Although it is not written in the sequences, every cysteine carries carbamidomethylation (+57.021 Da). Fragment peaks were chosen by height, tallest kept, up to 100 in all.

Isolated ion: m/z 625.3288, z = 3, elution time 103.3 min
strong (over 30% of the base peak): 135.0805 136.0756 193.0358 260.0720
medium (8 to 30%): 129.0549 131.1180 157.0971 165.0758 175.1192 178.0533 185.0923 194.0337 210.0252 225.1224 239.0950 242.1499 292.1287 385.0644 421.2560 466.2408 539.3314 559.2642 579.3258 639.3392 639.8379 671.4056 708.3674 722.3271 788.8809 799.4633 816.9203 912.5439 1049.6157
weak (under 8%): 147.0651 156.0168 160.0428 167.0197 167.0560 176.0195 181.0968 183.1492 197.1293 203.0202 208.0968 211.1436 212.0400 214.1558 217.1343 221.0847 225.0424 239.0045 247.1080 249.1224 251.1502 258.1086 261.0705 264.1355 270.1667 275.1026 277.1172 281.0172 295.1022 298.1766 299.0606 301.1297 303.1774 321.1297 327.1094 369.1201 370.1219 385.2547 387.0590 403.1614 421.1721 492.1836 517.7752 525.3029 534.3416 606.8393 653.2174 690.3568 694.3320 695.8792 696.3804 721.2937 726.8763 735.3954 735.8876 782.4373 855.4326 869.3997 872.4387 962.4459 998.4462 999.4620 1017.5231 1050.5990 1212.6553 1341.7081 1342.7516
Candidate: IQYQEYHLQHLFVR - 0.99
Mods: none | Mass error: +0.6 ppm | Bonds covered: 11 of 13 | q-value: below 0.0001 | Protein match: Uncharacterized protein (LtaPh_2211700, A0A640KGL0)
Assignments: 175.12: y1+, 421.26: y3+, 534.34: y4+, 671.41: y5+, 799.46: y6+, 912.54: y7+, 1049.62: y8+, 525.30: y8++, 1212.66: y9+, 606.84: y9++, 1341.71: y10+, 735.40: y11++, 816.92: y12++, 242.15: b2+, 962.45: b7+, 782.44: y6-NH3+, 726.88: y11-NH3++, 872.44: y13-NH3++, 225.12: b2-NH3+, 214.16: a2+, 403.16: int(YQE-H2O), 421.17: int(YQE), 136.08: imm Y

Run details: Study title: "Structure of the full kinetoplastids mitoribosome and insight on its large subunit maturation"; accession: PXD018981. The study's record names Leishmania tarentolae and Trypanosoma cruzi cruzi. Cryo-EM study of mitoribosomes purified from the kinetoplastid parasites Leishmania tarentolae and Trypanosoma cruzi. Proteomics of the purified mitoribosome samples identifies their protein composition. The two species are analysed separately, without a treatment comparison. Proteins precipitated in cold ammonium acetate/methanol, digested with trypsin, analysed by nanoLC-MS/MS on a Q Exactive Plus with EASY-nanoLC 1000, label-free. The digest was prepared with trypsin.